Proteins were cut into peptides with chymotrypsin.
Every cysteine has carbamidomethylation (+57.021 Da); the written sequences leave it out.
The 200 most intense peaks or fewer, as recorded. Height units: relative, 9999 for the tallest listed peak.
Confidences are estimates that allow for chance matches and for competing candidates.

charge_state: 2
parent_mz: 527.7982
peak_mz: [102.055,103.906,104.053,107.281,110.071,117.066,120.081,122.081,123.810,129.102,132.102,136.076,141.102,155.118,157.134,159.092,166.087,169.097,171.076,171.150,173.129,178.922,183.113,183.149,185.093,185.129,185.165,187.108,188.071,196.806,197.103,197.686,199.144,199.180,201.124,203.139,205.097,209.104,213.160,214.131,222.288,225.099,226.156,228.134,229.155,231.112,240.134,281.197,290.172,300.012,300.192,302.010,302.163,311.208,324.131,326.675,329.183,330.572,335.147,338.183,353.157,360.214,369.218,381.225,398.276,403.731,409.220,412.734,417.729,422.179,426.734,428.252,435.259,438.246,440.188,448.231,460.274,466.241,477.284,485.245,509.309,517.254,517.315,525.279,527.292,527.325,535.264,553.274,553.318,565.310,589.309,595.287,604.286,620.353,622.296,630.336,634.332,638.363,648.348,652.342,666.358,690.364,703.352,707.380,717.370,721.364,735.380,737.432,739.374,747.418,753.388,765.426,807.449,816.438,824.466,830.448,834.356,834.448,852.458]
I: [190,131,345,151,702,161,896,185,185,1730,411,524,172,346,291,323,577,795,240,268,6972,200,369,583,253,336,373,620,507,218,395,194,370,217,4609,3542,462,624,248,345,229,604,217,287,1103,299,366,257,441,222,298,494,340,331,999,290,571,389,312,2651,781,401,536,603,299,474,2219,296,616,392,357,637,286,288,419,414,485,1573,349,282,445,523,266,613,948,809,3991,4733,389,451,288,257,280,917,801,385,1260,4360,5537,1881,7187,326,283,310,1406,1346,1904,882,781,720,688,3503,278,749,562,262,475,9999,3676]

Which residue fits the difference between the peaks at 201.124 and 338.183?
It works out to 137.059, which fits histidine (H) (residue mass 137.059).

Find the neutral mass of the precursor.
Subtract 1.00728 from the m/z and multiply the result by 2: 1053.582 Da.

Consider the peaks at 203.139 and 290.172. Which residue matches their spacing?
For a gap of 87.033, the match is serine (S), with residue mass 87.032.

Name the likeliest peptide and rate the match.
- ISHAGSLVSLA 0.99

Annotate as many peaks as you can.
110.071 H immonium, 169.097 int(VS-H2O), 173.129 a2, 183.113 b2-H2O, 185.129 y2-H2O, 185.165 int(LV-CO), 187.108 int(VS), 197.103 int(SH-CO), 201.124 b2, 203.139 y2, 209.104 int(HA), 213.160 int(LV), 225.099 int(SH), 290.172 y3, 300.192 int(SLV), 329.183 int(AGSL), 338.183 b3, 353.157 int(SHAG), 381.225 a4, 409.220 b4, 417.729 b9-H2O 2+, 426.734 b9 2+, 438.246 a5, 448.231 b5-H2O, 466.241 b5, 525.279 a6, 535.264 b6-H2O, 553.274 b6, 638.363 a7, 648.348 b7-H2O, 666.358 b7, 737.432 a8, 747.418 b8-H2O, 765.426 b8, 824.466 a9, 834.448 b9-H2O, 852.458 b9

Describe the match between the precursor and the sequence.
A theoretical m/z of 527.7982 puts the error at 0.0 ppm.

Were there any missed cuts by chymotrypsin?
The chain stayed uncut after L7 and L10, which makes 2.

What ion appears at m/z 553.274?
m/z 553.274 = b6; the first 6 residues (ISHAGS), charge 1+.